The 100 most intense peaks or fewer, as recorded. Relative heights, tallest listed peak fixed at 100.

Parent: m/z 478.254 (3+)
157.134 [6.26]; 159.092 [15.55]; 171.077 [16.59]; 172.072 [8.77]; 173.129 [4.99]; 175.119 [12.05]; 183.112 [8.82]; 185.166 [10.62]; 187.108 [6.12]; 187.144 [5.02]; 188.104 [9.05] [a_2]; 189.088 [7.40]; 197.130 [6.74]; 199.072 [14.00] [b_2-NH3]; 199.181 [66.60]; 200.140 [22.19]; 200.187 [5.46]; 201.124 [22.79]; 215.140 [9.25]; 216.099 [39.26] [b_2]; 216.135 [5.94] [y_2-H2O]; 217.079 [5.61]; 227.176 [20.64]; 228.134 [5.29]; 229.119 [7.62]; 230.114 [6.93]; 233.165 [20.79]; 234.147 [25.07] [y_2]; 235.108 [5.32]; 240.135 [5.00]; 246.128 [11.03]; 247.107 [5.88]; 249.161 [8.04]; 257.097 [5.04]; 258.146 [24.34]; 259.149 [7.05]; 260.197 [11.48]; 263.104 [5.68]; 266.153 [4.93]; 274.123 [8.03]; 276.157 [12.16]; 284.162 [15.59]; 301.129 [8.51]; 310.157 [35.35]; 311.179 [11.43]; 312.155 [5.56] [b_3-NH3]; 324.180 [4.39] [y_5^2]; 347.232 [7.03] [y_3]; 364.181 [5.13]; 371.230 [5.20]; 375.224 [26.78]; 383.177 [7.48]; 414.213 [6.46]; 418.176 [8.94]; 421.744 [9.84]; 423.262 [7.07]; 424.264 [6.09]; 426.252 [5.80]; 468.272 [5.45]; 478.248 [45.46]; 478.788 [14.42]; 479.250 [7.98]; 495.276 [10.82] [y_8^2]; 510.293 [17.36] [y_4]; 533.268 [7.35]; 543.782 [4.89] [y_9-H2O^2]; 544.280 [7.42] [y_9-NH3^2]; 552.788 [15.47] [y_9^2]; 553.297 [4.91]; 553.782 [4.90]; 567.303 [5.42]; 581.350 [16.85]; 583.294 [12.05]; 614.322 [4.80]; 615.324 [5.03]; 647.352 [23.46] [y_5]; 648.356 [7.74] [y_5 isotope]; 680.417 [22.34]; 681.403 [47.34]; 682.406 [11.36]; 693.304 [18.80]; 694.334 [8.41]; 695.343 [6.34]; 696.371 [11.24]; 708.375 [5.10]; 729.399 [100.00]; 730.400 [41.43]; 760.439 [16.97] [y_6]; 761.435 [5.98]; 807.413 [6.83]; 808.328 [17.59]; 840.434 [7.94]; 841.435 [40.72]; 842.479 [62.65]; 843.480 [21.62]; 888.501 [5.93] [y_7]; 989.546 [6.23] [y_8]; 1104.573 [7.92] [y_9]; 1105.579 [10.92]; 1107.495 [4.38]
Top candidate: TNIDTQIHYLSK, secure
Calculated mass: 1431.7358 Da | Matched intensity: 17% | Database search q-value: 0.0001 | Neutral mass: 1431.740 Da

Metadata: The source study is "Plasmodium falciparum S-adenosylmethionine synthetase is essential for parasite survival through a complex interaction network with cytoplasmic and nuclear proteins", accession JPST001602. Experimental condition: organism: Plasmodium falciparum; strain: NF54; extract: streptavidin pull-down of biotinylated proteins; method: nanoLC-MS/MS Orbitrap Exploris 480 DDA positive mode. The proteins underwent trypsin digestion. The experiment used HCD for fragmentation.